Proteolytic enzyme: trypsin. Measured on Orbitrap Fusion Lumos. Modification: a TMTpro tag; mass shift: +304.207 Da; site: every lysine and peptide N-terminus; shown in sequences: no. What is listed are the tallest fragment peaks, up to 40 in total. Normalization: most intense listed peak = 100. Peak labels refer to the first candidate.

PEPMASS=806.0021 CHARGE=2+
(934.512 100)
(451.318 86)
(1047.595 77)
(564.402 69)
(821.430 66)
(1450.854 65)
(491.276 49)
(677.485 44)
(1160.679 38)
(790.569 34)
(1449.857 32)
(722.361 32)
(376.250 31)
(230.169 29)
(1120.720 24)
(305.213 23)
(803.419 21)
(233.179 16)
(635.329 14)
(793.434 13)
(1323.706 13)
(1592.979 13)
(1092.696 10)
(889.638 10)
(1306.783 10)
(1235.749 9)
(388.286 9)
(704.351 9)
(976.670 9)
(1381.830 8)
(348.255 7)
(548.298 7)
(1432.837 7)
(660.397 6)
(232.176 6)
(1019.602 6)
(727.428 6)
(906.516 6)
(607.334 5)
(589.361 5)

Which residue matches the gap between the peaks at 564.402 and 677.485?
The observed gap, 113.083, agrees with the residue mass of leucine or isoleucine (L/I), 113.084.

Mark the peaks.
m/z 451.318: y1
m/z 564.402: y2
m/z 677.485: y3
m/z 790.569: y4
m/z 889.638: y5
m/z 976.670: y6
m/z 1120.720: y8
m/z 1235.749: y9
m/z 376.250: b1
m/z 491.276: b2
m/z 548.298: b3
m/z 635.329: b4
m/z 722.361: b5
m/z 821.430: b6
m/z 934.512: b7
m/z 1047.595: b8
m/z 1160.679: b9
m/z 704.351: b5-H2O
m/z 803.419: b6-H2O
m/z 348.255: a1
m/z 607.334: a4
m/z 793.434: a6
m/z 906.516: a7
m/z 1019.602: a8
m/z 305.213: intact tag

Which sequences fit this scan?
1. ADGSSVLIIK	0.99

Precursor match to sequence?
The m/z calculates to 806.0023, so the error is -0.2 ppm.